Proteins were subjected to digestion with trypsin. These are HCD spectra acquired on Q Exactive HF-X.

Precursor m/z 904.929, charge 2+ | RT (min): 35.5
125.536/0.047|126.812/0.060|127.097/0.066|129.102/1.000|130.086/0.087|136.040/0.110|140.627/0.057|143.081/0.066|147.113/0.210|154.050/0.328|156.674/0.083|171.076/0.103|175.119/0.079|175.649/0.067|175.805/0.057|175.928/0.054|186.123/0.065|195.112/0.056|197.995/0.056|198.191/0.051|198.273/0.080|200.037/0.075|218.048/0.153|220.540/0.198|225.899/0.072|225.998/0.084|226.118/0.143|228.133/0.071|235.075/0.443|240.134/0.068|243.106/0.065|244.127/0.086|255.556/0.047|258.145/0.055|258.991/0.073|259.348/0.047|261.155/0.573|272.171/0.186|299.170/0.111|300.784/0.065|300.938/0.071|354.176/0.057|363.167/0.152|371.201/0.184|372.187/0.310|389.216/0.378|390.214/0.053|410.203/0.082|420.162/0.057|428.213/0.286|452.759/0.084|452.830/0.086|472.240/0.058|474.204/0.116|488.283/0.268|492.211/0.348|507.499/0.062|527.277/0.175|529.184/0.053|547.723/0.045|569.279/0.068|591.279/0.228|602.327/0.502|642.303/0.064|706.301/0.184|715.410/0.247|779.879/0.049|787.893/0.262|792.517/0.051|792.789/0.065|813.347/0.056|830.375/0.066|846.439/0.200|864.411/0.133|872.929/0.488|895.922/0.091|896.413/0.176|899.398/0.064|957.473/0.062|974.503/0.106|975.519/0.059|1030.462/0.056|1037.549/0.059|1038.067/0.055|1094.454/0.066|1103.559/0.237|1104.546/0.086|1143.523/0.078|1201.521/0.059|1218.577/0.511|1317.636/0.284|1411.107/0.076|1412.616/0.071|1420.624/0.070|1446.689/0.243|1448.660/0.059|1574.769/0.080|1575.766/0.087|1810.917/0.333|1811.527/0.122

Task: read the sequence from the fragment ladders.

The precursor at m/z 904.929 with charge 2+ has a neutral mass of 1807.843 Da.

y ladder as read from the C-terminus, with water plus a proton (19.018) as the base:
y1 147.113: +128.095 = K
y2 261.155: +114.042 = N
y3 389.216: +128.061 = Q
y4 488.283: +99.067 = V
y5 602.327: +114.044 = N
y6 715.410: +113.083 = L/I
y7 846.439: +131.029 = M
y8 974.503: +128.064 = Q
y9 1103.559: +129.056 = E
y10 1218.577: +115.018 = D
y11 1317.636: +99.059 = V
y12 1446.689: +129.053 = E
y13 1574.769: +128.080 = K
From the final y ion to the full peptide (MH+): 234.08 = a gap that fits A + Y, or F + S, or M(+15.99) + S (order open)

b ladder, read from the N-terminal end, beginning with a proton (1.007):
b2 235.075: +234.068 = a gap that fits C + M, or M(+15.99) + S (order open)
b3 363.167: +128.092 = K
b4 492.211: +129.044 = E
b5 591.279: +99.068 = V
b6 706.301: +115.022 = D
b 1094.454: +388.153 = a gap, not read here

What the steps support is <gap 234.068>KEVDEQMLNVQNK; they leave the rest open. Each L may be isoleucine.

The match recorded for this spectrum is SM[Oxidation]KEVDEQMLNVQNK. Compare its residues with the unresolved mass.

- SM[Oxidation]: calculated 234.067, observed 234.068
Its calculated mass is 1807.844 Da, and the precursor gives 1807.843.

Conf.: very high
Matched peaks:
129.102	y1-H2O
261.155	y2
1218.577	y10
602.327	y5
872.929	precursor-CH4SO(2+)
235.075	b2
389.216	y3
492.211	b4
372.187	y3-NH3
428.213	b4-CH4SO
1317.636	y11
488.283	y4
787.893	y13(2+)
715.410	y6
1446.689	y12
1103.559	y9
591.279	b5
147.113	y1
846.439	y7
371.201	y3-H2O
706.301	b6
896.413	precursor-NH3(2+)
363.167	b3
474.204	b4-H2O
299.170	b3-CH4SO
974.503	y8
171.076	b2-CH4SO
895.922	precursor-H2O(2+)
1575.766	y13 M+1
130.086	y1-NH3
244.127	y2-NH3
1574.769	y13
228.133	internal LN
1420.624	b12
240.134	internal KE-H2O
1094.454	b9
243.106	internal QN
642.303	b6-CH4SO
957.473	y8-NH3
472.240	internal KEVD
258.145	internal KE
547.723	b9(2+)